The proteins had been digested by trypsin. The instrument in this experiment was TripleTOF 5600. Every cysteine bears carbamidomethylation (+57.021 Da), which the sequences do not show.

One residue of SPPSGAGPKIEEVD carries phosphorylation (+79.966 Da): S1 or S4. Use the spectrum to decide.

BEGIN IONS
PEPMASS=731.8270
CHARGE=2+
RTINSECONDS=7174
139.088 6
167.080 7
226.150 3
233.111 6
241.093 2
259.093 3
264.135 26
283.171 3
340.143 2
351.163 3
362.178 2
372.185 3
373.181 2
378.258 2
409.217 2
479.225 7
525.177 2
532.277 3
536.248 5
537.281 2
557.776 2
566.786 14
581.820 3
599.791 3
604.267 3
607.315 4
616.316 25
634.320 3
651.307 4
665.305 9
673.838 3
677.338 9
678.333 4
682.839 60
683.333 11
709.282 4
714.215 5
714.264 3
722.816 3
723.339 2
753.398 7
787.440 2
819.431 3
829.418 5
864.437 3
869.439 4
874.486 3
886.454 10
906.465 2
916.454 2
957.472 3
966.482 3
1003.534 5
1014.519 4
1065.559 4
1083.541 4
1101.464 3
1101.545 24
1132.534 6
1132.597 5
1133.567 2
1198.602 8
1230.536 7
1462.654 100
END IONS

Judged by y12++ at 599.791, y11+ at 1101.545 and y12+ at 1198.602, the fit is to S1 and not to S4. It is on S1, making the peptide S(+79.97)PPSGAGPKIEEVD.

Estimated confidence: 99%
Identified fragments:
b2-H3PO4+	167.080
y2+	233.111
EE internal	259.093
b3-H3PO4+	264.135
b4-H3PO4+	351.163
b6-H3PO4+	479.225
b7-H3PO4+	536.248
b12-H3PO4++	566.786
y12++	599.791
b13-H3PO4++	616.316
b13++	665.305
precursor-H3PO4++	682.839
precursor-H2O++	722.816
y7+	829.418
y8-NH3+	869.439
b10-H3PO4+	874.486
y8+	886.454
y9+	957.472
b11-H3PO4+	1003.534
y10+	1014.519
y11-H2O+	1083.541
y11+	1101.545
y12+	1198.602
b12+	1230.536